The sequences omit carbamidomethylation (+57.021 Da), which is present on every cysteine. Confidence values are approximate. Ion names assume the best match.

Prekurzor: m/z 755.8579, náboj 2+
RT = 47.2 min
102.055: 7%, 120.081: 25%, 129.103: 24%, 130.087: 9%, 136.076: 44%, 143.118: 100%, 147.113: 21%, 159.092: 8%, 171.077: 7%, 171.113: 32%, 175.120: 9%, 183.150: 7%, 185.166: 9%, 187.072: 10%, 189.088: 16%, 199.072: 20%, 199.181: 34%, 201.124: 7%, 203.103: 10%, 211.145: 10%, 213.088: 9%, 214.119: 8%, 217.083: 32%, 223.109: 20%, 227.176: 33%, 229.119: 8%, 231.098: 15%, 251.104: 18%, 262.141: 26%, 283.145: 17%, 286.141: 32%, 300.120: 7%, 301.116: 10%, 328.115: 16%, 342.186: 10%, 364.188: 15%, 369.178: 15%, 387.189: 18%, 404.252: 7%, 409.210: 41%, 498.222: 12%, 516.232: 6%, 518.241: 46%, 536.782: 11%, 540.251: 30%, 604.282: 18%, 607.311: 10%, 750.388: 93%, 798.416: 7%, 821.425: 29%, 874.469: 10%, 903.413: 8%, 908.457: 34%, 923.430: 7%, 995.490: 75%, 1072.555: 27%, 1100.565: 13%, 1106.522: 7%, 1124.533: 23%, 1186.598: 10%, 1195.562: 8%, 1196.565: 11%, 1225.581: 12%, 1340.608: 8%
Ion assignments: 147.11 y1 +K; 262.14 y2 +D; 409.21 y3 +F; 540.25 y4 +M; 750.39 y6 +PL; 821.43 y7 +A; 908.46 y8 +S; 995.49 y9 +S; 1124.53 y10 +E; 1225.58 y11 +T; 1340.61 y12 +D; 171.11 b2 +GL; 286.14 b3 +D; 387.19 b4 +T; 516.23 b5 +E; 129.10 y1-H2O; 130.09 y1-NH3; 1106.52 y10-H2O; 369.18 b4-H2O; 498.22 b5-H2O; 143.12 a2; 183.15 int. PL-CO; 189.09 int. DT-CO; 199.07 int. DT-H2O; 201.12 int. LD-CO; 203.10 int. TE-CO; 211.15 int. PL; 213.09 int. TE-H2O; 217.08 int. DT; 229.12 int. LD; 231.10 int. TE; 342.19 int. PLM; 604.28 int. PLMFD; 102.06 imm(E); 120.08 imm(F)
Putative peptide: GLDTESSAPLMFDK, probability 99%
Molecular formula: C65H103N15O24S | Precursor mass error: -0.6 ppm | Bond coverage: 11 of 13 | Order not fixed by the main ion series: G1-L2, P9-L10

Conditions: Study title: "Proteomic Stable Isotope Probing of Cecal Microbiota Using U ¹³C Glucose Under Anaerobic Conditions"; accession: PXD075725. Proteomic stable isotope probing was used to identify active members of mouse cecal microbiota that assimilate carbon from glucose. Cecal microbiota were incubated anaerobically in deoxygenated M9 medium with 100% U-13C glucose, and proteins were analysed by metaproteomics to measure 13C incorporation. The sample was digested using trypsin. Run on Orbitrap Fusion Lumos, fragmented with HCD.